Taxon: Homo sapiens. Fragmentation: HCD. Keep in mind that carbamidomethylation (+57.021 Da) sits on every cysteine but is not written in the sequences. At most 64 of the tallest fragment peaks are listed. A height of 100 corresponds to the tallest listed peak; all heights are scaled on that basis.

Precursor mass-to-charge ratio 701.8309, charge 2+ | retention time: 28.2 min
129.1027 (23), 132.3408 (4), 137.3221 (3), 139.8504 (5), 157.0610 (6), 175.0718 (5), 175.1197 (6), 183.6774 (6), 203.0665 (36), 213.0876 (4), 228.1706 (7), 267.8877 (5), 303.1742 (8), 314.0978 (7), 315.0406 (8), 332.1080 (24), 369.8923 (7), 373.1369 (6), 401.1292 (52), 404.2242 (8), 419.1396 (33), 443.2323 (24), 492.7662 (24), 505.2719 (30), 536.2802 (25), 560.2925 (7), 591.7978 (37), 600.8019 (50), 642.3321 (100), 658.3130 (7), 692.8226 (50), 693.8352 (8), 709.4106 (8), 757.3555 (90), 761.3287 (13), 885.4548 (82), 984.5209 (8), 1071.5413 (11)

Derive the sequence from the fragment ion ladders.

The precursor m/z of 701.8309 at charge 2+ translates to a neutral mass of 1401.647 Da.

y ions: C-terminus first, starting mass water plus a proton (19.018):
y1 175.1197: +156.1019 = R
y(n) 303.1742: +128.0545 = a gap consistent with Q, or A + G
y(n) 404.2242: +101.0500 = T
y(n) 505.2719: +101.0477 = T
y(n) 642.3321: +137.0602 = H
y(n) 757.3555: +115.0234 = D
y(n) 885.4548: +128.0993 = K
y(n) 984.5209: +99.0661 = V
y(n) 1071.5413: +87.0204 = S
Gap between the last y ion and the whole peptide (MH+): 331.11 = residues left unassigned

Start at 1.007 (a proton) and follow the b series from the N-terminus:
b2 203.0665: +202.0592 = a gap consistent with A + M, or D + S
b3 332.1080: +129.0415 = E
b4 419.1396: +87.0316 = S
b(n) 761.3287: +342.1891 = a gap consistent with R + W

Reading, N- to C-terminus: (202.0592 Da)ESVKDHTT(128.0545 Da)R (unresolved stretches are given as masses).

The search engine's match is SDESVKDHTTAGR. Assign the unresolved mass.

202.0592: SD, 202.059 by calculation
128.0545: AG, 128.059 by calculation
Peptide mass: 1401.648 Da (calculated).

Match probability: 0.99
What each peak is: {"a2": 175.0718, "y1": 175.1197, "b2": 203.0665, "internal VK": 228.1706, "y3": 303.1742, "b3-H2O": 314.0978, "b3": 332.1080, "b4-H2O": 401.1292, "y4": 404.2242, "b4": 419.1396, "y8(2+)": 443.2323, "y9(2+)": 492.7662, "y5": 505.2719, "y10(2+)": 536.2802, "y11-H2O(2+)": 591.7978, "y11(2+)": 600.8019, "y6": 642.3321, "y12(2+)": 658.3130, "parent-H2O(2+)": 692.8226, "y7": 757.3555, "b7": 761.3287, "y8": 885.4548, "y9": 984.5209, "y10": 1071.5413}